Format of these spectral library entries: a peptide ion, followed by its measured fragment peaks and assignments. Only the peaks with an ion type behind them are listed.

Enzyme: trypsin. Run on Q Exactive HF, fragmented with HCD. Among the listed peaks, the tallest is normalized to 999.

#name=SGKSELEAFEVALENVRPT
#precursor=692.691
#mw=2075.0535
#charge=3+
No.,Peak m/z,RelativeIntensity,Annotation
1,191.118,76,int. AF-CO
2,215.139,107,int. EL-CO
3,217.118,433,y2
4,219.113,91,int. AF
5,243.134,128,int. EL
6,277.118,222,int. FE
7,373.220,293,y3
8,401.700,113,b8++
9,472.288,193,y4
10,489.230,81,b5
11,499.260,104,int. ENVR
12,539.756,176,b10++
13,586.331,684,y5
14,589.295,77,b11++
15,602.315,177,b6
16,697.358,107,y6-H2O
17,698.350,82,y6-NH3
18,715.373,999,y6
19,731.358,224,b7
20,784.382,95,b8-H2O
21,802.394,601,b8
22,828.457,896,y7
23,899.495,967,y8
24,949.462,275,b9
25,998.565,348,y9
26,1060.495,95,b10-H2O
27,1078.505,682,b10
28,1127.603,138,y10
29,1177.573,108,b11
30,1248.609,141,b12
Chance of being right: 0.99